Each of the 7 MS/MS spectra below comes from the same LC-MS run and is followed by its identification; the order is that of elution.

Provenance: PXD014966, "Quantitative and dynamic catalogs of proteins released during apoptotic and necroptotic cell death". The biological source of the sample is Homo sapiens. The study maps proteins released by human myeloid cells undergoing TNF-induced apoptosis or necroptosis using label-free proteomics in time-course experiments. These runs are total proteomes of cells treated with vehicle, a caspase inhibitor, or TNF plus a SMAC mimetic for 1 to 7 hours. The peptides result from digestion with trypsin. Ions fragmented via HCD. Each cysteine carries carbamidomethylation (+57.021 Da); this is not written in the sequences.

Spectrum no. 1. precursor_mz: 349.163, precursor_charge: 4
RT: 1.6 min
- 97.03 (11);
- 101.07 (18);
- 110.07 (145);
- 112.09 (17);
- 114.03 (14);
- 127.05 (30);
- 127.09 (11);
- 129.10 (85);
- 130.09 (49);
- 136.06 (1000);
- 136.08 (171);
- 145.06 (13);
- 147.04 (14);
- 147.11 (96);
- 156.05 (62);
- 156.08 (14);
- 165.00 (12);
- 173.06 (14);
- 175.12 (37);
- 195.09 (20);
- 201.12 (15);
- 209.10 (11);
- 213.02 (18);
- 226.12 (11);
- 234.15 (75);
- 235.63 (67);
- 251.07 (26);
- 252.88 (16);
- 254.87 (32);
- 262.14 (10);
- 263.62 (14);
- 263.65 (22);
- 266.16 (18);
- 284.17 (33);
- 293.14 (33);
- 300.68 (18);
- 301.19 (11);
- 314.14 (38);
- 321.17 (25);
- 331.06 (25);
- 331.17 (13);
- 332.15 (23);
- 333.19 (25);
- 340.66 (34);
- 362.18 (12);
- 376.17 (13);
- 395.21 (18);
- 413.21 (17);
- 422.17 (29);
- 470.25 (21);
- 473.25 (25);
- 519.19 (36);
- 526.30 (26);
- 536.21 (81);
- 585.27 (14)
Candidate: HGHHGPGAQCAHK
Certainty: high
Explained peaks: 110.07 is imm H, 147.11 is y1, 129.10 is y1-H2O, 130.09 is y1-NH3, 314.14 is b3-H2O, 340.66 is b7²⁺, 284.17 is y2, 332.15 is b3, 195.09 is b2, 266.16 is y2-H2O, 101.07 is imm Q, 263.62 is b5²⁺, 376.17 is b8²⁺

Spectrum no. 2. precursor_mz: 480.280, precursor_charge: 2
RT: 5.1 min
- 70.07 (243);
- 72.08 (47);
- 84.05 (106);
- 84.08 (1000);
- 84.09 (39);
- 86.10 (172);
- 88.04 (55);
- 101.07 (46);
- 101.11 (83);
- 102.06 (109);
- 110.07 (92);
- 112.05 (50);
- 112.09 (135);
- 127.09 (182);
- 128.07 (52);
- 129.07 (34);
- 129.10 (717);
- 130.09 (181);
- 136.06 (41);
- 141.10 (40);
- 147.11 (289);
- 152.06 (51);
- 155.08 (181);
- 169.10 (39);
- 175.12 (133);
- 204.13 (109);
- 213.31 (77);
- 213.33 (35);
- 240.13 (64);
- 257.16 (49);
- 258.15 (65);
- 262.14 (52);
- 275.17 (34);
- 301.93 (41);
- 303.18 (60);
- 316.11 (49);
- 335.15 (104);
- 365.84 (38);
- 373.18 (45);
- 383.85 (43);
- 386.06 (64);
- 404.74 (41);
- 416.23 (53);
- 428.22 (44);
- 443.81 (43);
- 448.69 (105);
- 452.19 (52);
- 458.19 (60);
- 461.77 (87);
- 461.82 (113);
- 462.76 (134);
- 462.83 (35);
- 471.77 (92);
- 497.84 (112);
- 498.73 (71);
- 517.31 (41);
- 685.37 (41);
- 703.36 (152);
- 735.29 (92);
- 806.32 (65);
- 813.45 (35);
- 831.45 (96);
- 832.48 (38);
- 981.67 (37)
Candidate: KKADELQK
Certainty: high
Explained peaks: 84.08 is imm K-NH3, 129.10 is y1-H2O, 147.11 is y1, 130.09 is y1-NH3, 86.10 is imm L/I, 703.36 is y6, 102.06 is imm E, 84.05 is imm E-H2O, 831.45 is y7, 471.77 is prec-NH3²⁺, 101.11 is a1, 258.15 is y2-NH3, 88.04 is imm D, 416.23 is y7²⁺, 257.16 is y2-H2O, 101.07 is imm Q, 517.31 is y4, 813.45 is b7, 275.17 is y2

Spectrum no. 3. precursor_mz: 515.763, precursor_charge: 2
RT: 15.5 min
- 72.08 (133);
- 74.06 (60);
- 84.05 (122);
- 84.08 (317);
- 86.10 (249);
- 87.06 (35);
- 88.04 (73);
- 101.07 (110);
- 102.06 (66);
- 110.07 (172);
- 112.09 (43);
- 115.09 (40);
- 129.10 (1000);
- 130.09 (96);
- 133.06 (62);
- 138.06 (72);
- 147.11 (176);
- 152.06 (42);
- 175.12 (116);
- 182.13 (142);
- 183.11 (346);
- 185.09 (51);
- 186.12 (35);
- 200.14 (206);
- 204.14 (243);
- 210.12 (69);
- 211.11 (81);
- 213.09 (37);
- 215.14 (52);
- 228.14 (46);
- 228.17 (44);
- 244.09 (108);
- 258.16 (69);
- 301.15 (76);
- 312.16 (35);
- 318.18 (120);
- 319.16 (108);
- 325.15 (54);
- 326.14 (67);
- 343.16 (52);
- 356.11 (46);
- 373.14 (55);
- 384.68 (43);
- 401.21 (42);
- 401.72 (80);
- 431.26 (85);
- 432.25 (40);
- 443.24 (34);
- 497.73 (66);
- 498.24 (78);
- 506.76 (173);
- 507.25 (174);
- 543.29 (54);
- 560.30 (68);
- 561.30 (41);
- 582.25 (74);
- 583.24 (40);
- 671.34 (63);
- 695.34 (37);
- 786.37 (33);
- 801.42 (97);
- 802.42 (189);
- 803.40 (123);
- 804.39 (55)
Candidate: QVDQELNGK
Certainty: high
Explained peaks: 129.10 is y1-H2O, 84.08 is imm K-NH3, 86.10 is imm L/I, 204.14 is y2, 200.14 is a2, 147.11 is y1, 507.25 is prec-NH3²⁺, 506.76 is prec-H2O²⁺, 72.08 is imm V, 803.40 is y7, 84.05 is imm E-H2O, 318.18 is y3, 101.07 is a1, 130.09 is y1-NH3, 431.26 is y4, 211.11 is b2-NH3, 301.15 is y3-NH3, 582.25 is b5-H2O, 88.04 is imm D, 210.12 is b2-H2O, 560.30 is y5, 326.14 is b3-NH3, 102.06 is imm E, 671.34 is y6-NH3, 373.14 is internal-DQE, 325.15 is b3-H2O, 343.16 is b3, 228.14 is b2, 583.24 is b5-NH3, 695.34 is b6-H2O, 87.06 is imm N, 186.12 is y2-H2O, 786.37 is y7-NH3

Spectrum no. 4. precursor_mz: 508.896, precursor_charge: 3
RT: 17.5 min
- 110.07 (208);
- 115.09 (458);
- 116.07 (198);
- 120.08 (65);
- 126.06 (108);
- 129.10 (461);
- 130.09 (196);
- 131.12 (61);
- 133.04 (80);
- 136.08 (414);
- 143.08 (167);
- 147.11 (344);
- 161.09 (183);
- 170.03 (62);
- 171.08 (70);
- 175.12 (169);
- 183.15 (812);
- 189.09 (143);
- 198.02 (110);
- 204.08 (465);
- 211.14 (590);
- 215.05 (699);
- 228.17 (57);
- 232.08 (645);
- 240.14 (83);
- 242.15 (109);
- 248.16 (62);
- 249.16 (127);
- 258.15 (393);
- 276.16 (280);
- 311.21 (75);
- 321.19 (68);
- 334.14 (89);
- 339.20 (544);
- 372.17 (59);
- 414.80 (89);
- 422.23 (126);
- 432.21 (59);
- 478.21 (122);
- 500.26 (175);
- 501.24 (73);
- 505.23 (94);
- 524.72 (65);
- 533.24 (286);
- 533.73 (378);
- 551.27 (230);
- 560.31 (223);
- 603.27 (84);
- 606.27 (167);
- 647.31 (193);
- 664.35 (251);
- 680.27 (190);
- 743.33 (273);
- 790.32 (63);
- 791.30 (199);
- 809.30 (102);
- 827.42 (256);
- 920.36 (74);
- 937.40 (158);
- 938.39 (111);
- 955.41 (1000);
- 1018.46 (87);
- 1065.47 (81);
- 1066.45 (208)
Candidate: ACPLQPDHTNDEK
Certainty: high
Explained peaks: 955.41 is y8, 183.15 is internal-PL-CO, 232.08 is b2, 211.14 is internal-PL, 339.20 is internal-PLQ, 204.08 is a2, 129.10 is y1-H2O, 258.15 is y2-H2O, 533.73 is y9-NH3²⁺, 147.11 is y1, 533.24 is y9-H2O²⁺, 276.16 is y2, 743.33 is y6, 110.07 is imm H, 1066.45 is y9-NH3, 130.09 is y1-NH3, 647.31 is y11²⁺, 680.27 is internal-PDHTND, 606.27 is y5, 937.40 is y8-H2O, 478.21 is y8²⁺, 938.39 is y8-NH3, 242.15 is internal-LQ, 505.23 is y4, 1065.47 is y9-H2O, 133.04 is imm C(cam), 372.17 is y6²⁺

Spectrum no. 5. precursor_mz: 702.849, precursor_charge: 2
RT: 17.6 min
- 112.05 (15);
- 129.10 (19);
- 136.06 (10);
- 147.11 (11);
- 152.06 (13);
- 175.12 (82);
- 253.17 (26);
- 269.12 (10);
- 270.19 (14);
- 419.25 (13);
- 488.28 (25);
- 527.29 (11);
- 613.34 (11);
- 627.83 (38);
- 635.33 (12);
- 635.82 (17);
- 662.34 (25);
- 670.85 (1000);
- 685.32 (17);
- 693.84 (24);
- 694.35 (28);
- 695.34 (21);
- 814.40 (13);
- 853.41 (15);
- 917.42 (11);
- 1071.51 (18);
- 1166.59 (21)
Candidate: LRQENM[+15.9949]ELAER
Certainty: fairly high
Explained peaks: 670.85 is prec-CH4SO²⁺, 175.12 is y1, 694.35 is prec-NH3²⁺, 253.17 is b2-NH3, 488.28 is y4, 693.84 is prec-H2O²⁺, 1166.59 is b10-CH4SO, 1071.51 is y9-CH4SO, 270.19 is b2, 814.40 is y7-CH4SO, 527.29 is b4, 917.42 is b7

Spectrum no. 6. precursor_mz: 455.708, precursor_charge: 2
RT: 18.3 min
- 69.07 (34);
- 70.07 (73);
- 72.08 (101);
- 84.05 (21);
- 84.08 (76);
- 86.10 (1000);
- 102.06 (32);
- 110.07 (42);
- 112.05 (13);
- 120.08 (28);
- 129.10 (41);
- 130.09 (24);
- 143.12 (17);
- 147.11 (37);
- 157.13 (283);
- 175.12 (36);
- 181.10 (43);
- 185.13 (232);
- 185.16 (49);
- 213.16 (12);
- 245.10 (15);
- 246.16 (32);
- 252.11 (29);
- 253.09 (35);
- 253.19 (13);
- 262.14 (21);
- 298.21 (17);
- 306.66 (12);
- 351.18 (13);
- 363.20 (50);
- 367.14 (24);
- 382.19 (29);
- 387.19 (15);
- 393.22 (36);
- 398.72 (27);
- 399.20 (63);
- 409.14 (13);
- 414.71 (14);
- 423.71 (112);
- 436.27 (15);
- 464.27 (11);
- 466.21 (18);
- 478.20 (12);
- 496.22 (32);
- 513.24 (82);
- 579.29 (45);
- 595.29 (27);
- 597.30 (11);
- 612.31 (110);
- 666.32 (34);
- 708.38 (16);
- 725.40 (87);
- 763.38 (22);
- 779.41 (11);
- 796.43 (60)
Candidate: M[+15.9949]PSGEFAR
Certainty: fairly high
Explained peaks: 423.71 is prec-CH4SO²⁺, 70.07 is imm P, 579.29 is y5, 181.10 is b2-CH4SO, 175.12 is y1, 393.22 is y3, 666.32 is y6, 102.06 is imm E, 246.16 is y2, 382.19 is y7²⁺, 120.08 is imm F, 763.38 is y7, 84.05 is imm E-H2O, 245.10 is b2
Probably co-isolated: IAIVNHDK [z=2] - 147.11 is y1, 185.13 is b2, 262.14 is y2, 298.21 is b3, 399.20 is y3, 513.24 is y4, 612.31 is y5, 725.40 is y6, 796.43 is y7

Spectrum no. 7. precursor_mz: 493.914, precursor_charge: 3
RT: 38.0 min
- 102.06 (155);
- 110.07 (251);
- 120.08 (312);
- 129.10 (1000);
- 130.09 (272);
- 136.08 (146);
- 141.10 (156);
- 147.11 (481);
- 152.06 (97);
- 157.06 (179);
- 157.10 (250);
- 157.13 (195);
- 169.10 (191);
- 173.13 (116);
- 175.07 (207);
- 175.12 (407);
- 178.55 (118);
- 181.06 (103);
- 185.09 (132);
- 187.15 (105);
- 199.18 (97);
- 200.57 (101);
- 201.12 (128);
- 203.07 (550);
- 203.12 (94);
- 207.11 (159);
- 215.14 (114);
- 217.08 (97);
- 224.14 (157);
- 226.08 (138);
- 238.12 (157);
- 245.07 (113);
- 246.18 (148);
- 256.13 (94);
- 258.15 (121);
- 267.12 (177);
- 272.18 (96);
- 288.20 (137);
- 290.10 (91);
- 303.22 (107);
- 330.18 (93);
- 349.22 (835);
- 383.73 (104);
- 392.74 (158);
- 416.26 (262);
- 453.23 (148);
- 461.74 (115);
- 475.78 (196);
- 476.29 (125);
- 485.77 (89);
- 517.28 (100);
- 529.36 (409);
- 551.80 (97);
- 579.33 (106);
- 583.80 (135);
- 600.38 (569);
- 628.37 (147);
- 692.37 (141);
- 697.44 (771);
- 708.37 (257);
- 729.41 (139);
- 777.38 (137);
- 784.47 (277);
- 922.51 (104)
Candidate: QNAPM[+15.9949]TLEEFRK
Certainty: fairly high
Explained peaks: 129.10 is y1-H2O, 147.11 is y1, 120.08 is imm F, 130.09 is y1-NH3, 708.37 is y5, 102.06 is imm E, 226.08 is b2-NH3, 583.80 is y9²⁺, 303.22 is y2, 579.33 is y4, 922.51 is y7, 551.80 is y9-CH4SO²⁺